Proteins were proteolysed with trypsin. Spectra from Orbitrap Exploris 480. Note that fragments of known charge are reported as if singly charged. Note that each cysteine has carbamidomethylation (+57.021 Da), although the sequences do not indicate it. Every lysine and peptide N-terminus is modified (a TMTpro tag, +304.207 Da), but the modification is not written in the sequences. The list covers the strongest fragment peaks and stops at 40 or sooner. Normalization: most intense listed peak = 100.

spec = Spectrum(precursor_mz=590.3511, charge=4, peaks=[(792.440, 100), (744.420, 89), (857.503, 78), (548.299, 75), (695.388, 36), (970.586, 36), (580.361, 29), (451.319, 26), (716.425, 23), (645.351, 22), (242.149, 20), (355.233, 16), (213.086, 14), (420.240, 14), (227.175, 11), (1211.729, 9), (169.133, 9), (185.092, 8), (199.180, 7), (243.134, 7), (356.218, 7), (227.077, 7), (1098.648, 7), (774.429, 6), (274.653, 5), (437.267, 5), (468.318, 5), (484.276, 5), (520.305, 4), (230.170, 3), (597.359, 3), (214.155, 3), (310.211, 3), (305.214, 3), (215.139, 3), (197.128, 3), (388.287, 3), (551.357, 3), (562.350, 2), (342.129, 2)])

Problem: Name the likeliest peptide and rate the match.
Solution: DQPVILQLLEIPDEK (confidence 99%)

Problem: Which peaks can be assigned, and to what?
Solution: 451.319 [y1] | 580.361 [y2] | 695.388 [y3] | 792.440 [y4] | 420.240 [b1] | 548.299 [b2] | 645.351 [b3] | 744.420 [b4] | 857.503 [b5] | 970.586 [b6] | 1098.648 [b7] | 1211.729 [b8] | 562.350 [y2-H2O] | 774.429 [y4-H2O] | 520.305 [a2] | 716.425 [a4] | 169.133 [internal PV-CO] | 185.092 [internal PD-CO] | 197.128 [internal PV] | 199.180 [internal IL-CO] | 213.086 [internal PD] | 214.155 [internal LQ-CO] | 215.139 [internal LE-CO] | 227.175 [internal IL] | 242.149 [internal LQ] | 243.134 [internal LE] | 310.211 [internal PVI] | 342.129 [internal PDE] | 355.233 [internal ILQ] | 356.218 [internal LLE] | 468.318 [internal ILQL] | 484.276 [internal QLLE] | 551.357 [internal PVILQ] | 305.214 [tag ion]

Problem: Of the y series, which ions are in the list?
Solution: y1, y2, y3 and y4.

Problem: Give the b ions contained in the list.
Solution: b1, b2, b3, b4, b5, b6, b7 and b8.